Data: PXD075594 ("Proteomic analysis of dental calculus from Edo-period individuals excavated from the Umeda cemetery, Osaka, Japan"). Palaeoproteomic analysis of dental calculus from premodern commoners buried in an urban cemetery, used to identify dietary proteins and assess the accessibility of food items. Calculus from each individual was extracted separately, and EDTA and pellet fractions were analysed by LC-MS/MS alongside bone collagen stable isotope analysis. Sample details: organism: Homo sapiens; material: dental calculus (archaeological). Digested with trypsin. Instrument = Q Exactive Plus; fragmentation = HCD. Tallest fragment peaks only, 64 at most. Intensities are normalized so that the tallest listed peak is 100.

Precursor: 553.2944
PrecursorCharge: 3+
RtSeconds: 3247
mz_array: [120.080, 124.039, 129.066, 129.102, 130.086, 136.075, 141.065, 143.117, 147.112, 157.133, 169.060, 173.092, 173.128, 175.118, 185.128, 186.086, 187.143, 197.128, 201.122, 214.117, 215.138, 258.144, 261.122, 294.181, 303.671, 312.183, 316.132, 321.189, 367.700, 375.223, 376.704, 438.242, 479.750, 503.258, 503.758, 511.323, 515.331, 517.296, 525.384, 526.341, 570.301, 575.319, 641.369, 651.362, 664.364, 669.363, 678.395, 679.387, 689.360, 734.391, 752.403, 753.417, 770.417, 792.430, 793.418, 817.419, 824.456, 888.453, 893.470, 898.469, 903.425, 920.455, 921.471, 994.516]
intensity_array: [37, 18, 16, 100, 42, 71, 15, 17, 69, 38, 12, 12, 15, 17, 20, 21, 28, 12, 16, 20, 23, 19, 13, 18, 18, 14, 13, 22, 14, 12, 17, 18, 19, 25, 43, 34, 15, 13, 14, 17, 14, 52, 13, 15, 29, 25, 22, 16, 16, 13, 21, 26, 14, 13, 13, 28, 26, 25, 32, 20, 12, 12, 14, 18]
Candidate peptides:
- EGLRNVTAGANPM[Oxidation]ALK (almost certain, 99%)
Mods: oxidation on M13; Formula: C69H120N22O23S; Precursor mass error: -0.2 ppm; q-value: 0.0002; Measured neutral mass: 1656.861 Da; Residues the ladder does not order: E1-N5, P12-L15
Marked peaks: 147.11 is y1 | 575.32 is y5 | 689.36 is y6 | 817.42 is y8 | 888.45 is y9 | 570.30 is b5 | 669.36 is b6 | 770.42 is b7 | 898.47 is b9 | 129.10 is y1-H2O | 130.09 is y1-NH3 | 511.32 is y5-CH4SO | 753.42 is y8-CH4SO | 824.46 is y9-CH4SO | 169.06 is b2-H2O | 438.24 is b4-H2O | 651.36 is b6-H2O | 752.40 is b7-H2O | 376.70 is b7-H2O 2+ | 641.37 is a6 | 316.13 is int. PM[Oxidation]A